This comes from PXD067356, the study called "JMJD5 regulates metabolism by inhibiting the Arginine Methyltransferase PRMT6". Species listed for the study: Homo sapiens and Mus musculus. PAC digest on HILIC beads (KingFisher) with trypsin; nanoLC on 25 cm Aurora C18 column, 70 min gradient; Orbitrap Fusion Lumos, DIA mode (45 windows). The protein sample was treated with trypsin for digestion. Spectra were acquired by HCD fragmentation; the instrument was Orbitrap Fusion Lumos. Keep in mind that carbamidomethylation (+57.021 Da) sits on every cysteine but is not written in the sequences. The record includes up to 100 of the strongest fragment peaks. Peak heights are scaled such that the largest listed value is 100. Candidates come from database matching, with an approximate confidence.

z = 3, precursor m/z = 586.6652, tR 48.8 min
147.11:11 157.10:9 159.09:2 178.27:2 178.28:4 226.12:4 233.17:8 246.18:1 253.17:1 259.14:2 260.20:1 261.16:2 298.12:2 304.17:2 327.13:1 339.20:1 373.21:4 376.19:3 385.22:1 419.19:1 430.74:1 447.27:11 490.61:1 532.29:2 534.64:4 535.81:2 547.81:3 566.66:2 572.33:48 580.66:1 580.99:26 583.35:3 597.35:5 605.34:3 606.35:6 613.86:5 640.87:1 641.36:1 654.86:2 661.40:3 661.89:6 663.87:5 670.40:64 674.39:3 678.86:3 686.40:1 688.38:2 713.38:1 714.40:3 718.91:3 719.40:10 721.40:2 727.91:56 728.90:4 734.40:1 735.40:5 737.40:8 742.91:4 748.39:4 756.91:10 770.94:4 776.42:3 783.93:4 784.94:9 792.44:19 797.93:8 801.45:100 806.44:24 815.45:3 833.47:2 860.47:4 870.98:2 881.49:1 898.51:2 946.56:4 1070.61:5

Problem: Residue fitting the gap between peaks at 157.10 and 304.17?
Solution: The observed gap, 147.07, agrees with the residue mass of phenylalanine (F), 147.07.

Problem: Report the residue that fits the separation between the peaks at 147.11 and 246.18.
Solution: Spacing 99.07 -> valine (V), residue mass 99.07.

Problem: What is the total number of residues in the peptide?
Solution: The peptide is 14 residues long.

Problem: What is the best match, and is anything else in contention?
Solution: [+43.0058]-LFDIRPIWSRNAVK
Est. probability: 85%
Not ruled out: none in contention

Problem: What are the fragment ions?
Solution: 147.11 y1 | 157.10 b1 | 159.09 imm. W | 246.18 y2 | 304.17 b2 | 376.19 int. FDI | 385.22 int. DIR | 419.19 b3 | 430.74 y7++ | 447.27 y11+++ | 532.29 int. FDIR | 534.64 y13+++ | 535.81 y9++ | 580.66 precursor-H2O+++ | 580.99 precursor-NH3+++ | 613.86 y10++ | 661.40 y11-H2O++ | 661.89 y11-NH3++ | 670.40 y11++ | 674.39 y6 | 688.38 b5 | 718.91 y12-H2O++ | 719.40 y12-NH3++ | 727.91 y12++ | 748.39 b12-NH3++ | 756.91 b12++ | 792.44 y13-H2O++ | 797.93 b13-NH3++ | 801.45 y13++ | 806.44 b13++ | 860.47 y7 | 881.49 b7-NH3 | 898.51 b7 | 1070.61 y9